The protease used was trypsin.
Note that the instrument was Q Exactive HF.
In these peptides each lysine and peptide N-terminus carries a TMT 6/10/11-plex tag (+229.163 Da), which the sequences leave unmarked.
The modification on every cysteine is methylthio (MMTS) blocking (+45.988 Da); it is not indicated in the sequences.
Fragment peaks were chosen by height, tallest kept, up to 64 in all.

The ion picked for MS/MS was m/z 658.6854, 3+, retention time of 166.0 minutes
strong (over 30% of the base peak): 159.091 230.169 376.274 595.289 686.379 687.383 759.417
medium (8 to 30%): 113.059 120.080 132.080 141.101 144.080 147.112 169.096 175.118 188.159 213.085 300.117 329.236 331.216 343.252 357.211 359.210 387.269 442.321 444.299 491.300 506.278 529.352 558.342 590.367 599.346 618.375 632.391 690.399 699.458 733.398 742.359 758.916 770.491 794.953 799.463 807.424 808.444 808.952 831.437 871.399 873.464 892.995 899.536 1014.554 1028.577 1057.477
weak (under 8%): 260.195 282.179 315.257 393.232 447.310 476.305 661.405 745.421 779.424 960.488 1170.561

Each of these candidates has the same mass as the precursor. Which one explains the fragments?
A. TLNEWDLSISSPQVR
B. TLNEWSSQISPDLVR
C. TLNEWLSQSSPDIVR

Option B.

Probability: 99%
Assignments: 159.09: immonium W, 175.12: y1, 230.17: whole tag, 300.12: int(SPD), 331.22: b1, 387.27: y3, 444.30: b2, 558.34: b3, 599.35: y5, 686.38: y6, 687.38: b4, 799.46: y7, 873.46: b5, 960.49: b6, 1014.55: y9
Probable co-eluting peptide: LVSIGAEEIVDGNAK/3 at m/z 658.38, with 376.27: y1, 442.32: b2, 447.31: y2, 529.35: b3, 618.38: y4, 699.46: b5, 733.40: y5, 770.49: b6, 899.54: b7, 1028.58: b8